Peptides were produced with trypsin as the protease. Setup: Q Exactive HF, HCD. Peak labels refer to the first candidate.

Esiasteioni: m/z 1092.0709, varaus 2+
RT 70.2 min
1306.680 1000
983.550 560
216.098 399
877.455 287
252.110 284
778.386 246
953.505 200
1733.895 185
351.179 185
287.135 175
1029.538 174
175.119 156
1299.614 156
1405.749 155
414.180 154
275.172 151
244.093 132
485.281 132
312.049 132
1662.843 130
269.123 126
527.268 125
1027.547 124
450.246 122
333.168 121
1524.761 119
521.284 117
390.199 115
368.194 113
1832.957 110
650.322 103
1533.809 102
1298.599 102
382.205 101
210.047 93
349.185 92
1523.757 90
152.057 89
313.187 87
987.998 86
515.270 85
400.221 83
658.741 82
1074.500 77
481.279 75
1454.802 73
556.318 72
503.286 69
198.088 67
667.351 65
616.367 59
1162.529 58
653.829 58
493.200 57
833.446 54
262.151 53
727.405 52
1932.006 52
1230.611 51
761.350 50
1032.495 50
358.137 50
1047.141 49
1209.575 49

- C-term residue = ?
  That is arginine (R).

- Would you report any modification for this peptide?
  Negative.

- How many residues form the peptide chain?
  Its length is 21 residues.

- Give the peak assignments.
  175.119: y1, 485.281: y5, 556.318: y6, 953.505: y10, 1306.680: y13, 1405.749: y14, 1533.809: y15, 1662.843: y16, 1733.895: y17, 1832.957: y18, 1932.006: y19, 252.110: b2, 351.179: b3, 450.246: b4, 521.284: b5, 650.322: b6, 778.386: b7, 877.455: b8, 1230.611: b11, 333.168: b3-H2O, 761.350: b7-NH3, 1523.757: b14-NH3, 313.187: internal-NVV, 1524.761: b14-NH3 isotope

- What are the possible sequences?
  HNVVAEQVPQQPVNSAPGGVR (confident, 99%)

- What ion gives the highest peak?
  m/z 1306.680, ion y13, the last 13 residues (PQQPVNSAPGGVR), charge 1+.

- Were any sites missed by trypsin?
  There are none.